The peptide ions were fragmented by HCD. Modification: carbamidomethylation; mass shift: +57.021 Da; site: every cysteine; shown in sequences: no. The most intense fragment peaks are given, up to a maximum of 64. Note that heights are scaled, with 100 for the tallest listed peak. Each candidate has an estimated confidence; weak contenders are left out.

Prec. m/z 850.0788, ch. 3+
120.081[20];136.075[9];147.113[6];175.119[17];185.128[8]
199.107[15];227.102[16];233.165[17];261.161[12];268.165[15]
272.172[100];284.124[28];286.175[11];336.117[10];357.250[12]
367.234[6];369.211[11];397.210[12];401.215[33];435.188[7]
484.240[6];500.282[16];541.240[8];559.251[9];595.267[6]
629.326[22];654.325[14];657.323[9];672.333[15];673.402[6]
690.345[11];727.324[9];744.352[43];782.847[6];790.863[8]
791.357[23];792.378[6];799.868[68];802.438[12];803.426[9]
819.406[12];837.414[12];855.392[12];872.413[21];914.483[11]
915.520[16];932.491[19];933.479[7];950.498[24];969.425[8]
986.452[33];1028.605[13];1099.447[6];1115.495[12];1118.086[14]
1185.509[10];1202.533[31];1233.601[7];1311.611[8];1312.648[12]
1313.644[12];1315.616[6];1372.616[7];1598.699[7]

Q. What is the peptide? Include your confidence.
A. LFSGPSTFIPEGLSENQDEVEPR
How sure: 99%

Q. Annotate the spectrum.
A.
  175.12 y1
  272.17 y2
  401.22 y3
  500.28 y4
  629.33 y5
  744.35 y6
  872.41 y7
  986.45 y8
  1115.50 y9
  1202.53 y10
  1315.62 y11
  799.87 y14++
  261.16 b2
  690.35 b7
  837.41 b8
  950.50 b9
  727.32 y6-NH3
  855.39 y7-NH3
  969.43 y8-NH3
  1185.51 y10-NH3
  790.86 y14-H2O++
  791.36 y14-NH3++
  672.33 b7-H2O
  819.41 b8-H2O
  932.49 b9-H2O
  233.17 a2
  199.11 int PE-CO
  227.10 int PE
  284.12 int PEG
  397.21 int IPEG
  484.24 int PEGLS
  120.08 Imm-F

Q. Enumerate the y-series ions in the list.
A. y1, y2, y3, y4, y5, y6, y7, y8, y9, y10, y11 and y14.

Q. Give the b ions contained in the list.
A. b2, b7, b8 and b9.

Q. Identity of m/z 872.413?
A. Peak m/z 872.413 -> y7: the last 7 residues (QDEVEPR), charge 1+.